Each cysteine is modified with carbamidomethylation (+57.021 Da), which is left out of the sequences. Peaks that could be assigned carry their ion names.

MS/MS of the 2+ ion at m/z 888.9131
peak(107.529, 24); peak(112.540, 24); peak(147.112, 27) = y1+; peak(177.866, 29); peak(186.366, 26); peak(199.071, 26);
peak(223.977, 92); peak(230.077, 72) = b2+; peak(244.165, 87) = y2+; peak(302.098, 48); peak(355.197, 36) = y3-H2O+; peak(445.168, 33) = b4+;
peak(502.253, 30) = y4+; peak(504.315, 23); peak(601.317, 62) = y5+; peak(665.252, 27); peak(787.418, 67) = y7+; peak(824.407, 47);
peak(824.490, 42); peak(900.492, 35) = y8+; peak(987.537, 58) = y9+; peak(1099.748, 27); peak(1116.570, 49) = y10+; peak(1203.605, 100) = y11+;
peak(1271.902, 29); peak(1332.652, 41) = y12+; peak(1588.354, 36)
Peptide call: NDNTESESLSVVEEPK
Estimated confidence: very high
Matched intensity: 58% | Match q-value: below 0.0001 | Precursor neutral mass: 1775.812 Da

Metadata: The sample: organism: Arabidopsis thaliana; strain: Col-0; material: purified chloroplasts from rosette leaves; time: about 9 weeks after sowing; medium: potting mix, short day (10 h light); extract: PreOmics iST lysis, S-trap tryptic digest. enzyme=trypsin. The mass spectrometer used was Q Exactive HF, with HCD as the fragmentation method.